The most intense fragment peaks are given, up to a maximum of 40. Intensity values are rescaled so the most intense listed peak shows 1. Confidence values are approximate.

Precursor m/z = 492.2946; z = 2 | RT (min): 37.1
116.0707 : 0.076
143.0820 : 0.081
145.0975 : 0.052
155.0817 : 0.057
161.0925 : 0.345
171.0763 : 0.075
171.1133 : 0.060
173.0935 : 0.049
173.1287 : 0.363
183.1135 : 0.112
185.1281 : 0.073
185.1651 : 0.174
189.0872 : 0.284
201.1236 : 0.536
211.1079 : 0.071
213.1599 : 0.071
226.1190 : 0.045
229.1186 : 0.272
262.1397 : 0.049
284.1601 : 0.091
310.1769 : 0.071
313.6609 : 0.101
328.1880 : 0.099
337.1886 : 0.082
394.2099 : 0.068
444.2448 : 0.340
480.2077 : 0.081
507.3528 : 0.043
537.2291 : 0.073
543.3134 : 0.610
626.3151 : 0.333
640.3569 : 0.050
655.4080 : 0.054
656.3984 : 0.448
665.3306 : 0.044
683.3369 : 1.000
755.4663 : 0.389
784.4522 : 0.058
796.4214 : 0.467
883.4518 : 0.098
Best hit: EVVIVSATR(+10) [0.99]
Chemical formula: C36[13C]6H76N8[15N]4O14
Monoisotopic mass: 982.5687 Da
Error: +6.1 ppm
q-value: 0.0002
Protein's organism: Homo sapiens
Observed mass: 982.575 Da
Residues the ladder does not order: E1-V2, S6-T8
Ion assignments:
116.0707 : 0.076 ?
143.0820 : 0.081 ?
145.0975 : 0.052 ?
155.0817 : 0.057 ?
161.0925 : 0.345 ?
171.0763 : 0.075 ?
171.1133 : 0.060 ?
173.0935 : 0.049 ?
173.1287 : 0.363 ?
183.1135 : 0.112 ?
185.1281 : 0.073 y1
185.1651 : 0.174 ?
189.0872 : 0.284 ?
201.1236 : 0.536 a2
211.1079 : 0.071 b2-H2O
213.1599 : 0.071 ?
226.1190 : 0.045 ?
229.1186 : 0.272 b2
262.1397 : 0.049 ?
284.1601 : 0.091 ?
310.1769 : 0.071 b3-H2O
313.6609 : 0.101 ?
328.1880 : 0.099 b3
337.1886 : 0.082 ?
394.2099 : 0.068 ?
444.2448 : 0.340 y4
480.2077 : 0.081 ?
507.3528 : 0.043 ?
537.2291 : 0.073 ?
543.3134 : 0.610 y5
626.3151 : 0.333 ?
640.3569 : 0.050 ?
655.4080 : 0.054 ?
656.3984 : 0.448 y6
665.3306 : 0.044 ?
683.3369 : 1.000 ?
755.4663 : 0.389 y7
784.4522 : 0.058 ?
796.4214 : 0.467 ?
883.4518 : 0.098 ?

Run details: Species sampled: Homo sapiens. The sample: strain: HAP1; material: cells; dose: 5 µM; time: 4 hours; extract: diGly (ubiquitin remnant) peptide enrichment. Peptides were produced with trypsin as the protease. How were the spectra acquired? On Q Exactive Plus, using HCD.